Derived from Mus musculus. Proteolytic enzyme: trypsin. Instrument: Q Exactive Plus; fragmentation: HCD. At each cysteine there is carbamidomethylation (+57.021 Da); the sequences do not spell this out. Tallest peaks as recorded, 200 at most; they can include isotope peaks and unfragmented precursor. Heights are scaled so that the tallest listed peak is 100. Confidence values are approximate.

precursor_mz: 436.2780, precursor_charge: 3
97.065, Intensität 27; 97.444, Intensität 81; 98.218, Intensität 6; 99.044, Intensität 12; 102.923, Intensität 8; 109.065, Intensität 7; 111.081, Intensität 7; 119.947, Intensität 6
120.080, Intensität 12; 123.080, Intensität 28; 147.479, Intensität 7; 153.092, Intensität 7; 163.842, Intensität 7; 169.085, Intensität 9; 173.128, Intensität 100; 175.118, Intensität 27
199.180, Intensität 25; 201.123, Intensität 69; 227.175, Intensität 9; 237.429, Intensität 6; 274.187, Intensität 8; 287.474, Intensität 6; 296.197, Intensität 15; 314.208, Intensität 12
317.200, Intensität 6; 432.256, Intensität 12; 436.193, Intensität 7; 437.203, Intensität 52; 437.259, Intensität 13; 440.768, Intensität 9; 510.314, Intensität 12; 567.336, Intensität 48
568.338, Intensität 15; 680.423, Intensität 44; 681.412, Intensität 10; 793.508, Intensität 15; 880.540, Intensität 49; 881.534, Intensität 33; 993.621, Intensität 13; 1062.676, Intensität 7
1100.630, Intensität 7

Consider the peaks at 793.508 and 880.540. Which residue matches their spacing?
Between the peaks lies a gap of 87.032, matching serine (S), for which the residue mass is 87.032.

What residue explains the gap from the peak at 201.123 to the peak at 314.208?
The gap is 113.085, which matches leucine or isoleucine (L/I), residue mass 113.084.

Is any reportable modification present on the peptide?
No, there is none to report.

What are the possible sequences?
LSILSLLGHVVR
Probability correct: 99%

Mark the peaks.
173.128 -> a(2), 175.118 -> y(1), 199.180 -> int. IL-28, 201.123 -> b(2), 227.175 -> int. IL, 274.187 -> y(2), 296.197 -> b(3)-18, 314.208 -> b(3), 432.256 -> y(8)-17^2, 440.768 -> y(8)^2, 510.314 -> y(4), 567.336 -> y(5), 568.338 -> y(5)+i, 680.423 -> y(6), 793.508 -> y(7), 880.540 -> y(8), 993.621 -> y(9)

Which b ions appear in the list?
b2 and b3.